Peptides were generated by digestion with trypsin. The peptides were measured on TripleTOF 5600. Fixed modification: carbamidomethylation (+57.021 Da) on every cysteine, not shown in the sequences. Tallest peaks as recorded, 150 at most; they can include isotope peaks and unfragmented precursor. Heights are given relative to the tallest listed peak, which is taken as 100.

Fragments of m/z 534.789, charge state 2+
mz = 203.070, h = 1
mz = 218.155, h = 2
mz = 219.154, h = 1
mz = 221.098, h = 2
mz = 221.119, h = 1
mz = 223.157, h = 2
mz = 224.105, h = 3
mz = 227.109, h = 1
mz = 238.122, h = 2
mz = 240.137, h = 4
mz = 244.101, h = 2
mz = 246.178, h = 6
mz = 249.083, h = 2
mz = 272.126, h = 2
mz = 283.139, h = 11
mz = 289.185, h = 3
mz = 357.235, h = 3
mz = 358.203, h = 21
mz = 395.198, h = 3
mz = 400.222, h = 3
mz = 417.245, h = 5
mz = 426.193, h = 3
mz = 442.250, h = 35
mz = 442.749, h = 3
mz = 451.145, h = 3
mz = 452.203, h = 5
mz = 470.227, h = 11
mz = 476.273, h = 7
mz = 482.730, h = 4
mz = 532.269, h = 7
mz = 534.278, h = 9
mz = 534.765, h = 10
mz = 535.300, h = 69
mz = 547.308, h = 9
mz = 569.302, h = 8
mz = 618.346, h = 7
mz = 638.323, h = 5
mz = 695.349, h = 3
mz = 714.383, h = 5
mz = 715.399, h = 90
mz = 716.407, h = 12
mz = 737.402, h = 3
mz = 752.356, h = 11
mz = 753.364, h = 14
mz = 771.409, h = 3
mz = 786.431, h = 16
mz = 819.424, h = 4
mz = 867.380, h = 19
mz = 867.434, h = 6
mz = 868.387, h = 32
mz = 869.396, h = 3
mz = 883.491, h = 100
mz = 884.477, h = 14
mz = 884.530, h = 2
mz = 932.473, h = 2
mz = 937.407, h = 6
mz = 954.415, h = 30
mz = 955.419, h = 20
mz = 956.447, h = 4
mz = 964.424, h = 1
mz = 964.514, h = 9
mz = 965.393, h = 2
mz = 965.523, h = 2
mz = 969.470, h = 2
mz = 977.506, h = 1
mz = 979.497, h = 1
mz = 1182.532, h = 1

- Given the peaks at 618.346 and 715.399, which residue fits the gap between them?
  Between the peaks lies a gap of 97.053, matching proline (P), for which the residue mass is 97.053.

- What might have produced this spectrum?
  NAPAPAATEVK (confidence 0.99)

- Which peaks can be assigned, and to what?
  y9	883.49
y7	715.40
y9²⁺	442.25
y7²⁺	358.20
y8	786.43
y7+i	716.41
internal-PAATE	470.23
b3	283.14
y5	547.31
y4	476.27
y6	618.35
y2	246.18
internal-APA	240.14
y9²⁺+i	442.75

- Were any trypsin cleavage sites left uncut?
  The peptide contains none.

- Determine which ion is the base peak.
  m/z 883.491 is y9: the last 9 residues (PAPAATEVK), charge 1+.

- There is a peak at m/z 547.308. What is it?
  The m/z 547.308 peak is y5, meaning the last 5 residues (ATEVK), charge 1+.

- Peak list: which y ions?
  y2, y4, y5, y6, y7, y8 and y9.